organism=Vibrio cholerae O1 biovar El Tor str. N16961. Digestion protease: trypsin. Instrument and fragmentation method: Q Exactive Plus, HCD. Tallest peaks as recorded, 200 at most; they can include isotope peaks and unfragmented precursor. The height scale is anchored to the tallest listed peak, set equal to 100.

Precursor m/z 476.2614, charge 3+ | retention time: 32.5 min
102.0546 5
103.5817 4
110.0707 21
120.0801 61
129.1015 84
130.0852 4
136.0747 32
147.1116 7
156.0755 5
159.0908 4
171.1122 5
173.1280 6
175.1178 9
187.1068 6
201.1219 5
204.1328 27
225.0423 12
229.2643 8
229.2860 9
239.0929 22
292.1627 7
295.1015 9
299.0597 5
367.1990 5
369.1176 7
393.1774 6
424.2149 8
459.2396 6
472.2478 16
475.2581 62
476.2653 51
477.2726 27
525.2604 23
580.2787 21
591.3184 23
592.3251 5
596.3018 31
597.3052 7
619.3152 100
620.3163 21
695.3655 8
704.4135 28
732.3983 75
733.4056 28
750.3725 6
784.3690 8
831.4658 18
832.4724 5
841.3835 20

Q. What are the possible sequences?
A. SREVFIVATGYKG (99%)

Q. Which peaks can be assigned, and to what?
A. 619.3152 -> b5; 732.3983 -> b6; 120.0801 -> immonium F; 136.0747 -> immonium Y; 596.3018 -> y6; 733.4056 -> b6 13C; 204.1328 -> y2; 525.2604 -> y5; 591.3184 -> a5; 620.3163 -> b5 13C; 831.4658 -> b7; 472.2478 -> b4; 695.3655 -> y7; 424.2149 -> y4; 292.1627 -> int YK; 597.3052 -> y6 13C; 187.1068 -> y2-NH3; 832.4724 -> b7 13C; 592.3251 -> a5 13C; 367.1990 -> y3; 102.0546 -> immonium E; 171.1122 -> int VA

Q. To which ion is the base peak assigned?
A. m/z 619.3152 is labelled b5, which refers to the first 5 residues (SREVF), charge 1+.

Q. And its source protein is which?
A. Ribosomal RNA large subunit methyltransferase E (rlmE, Q9KU87), residues 197 to 209.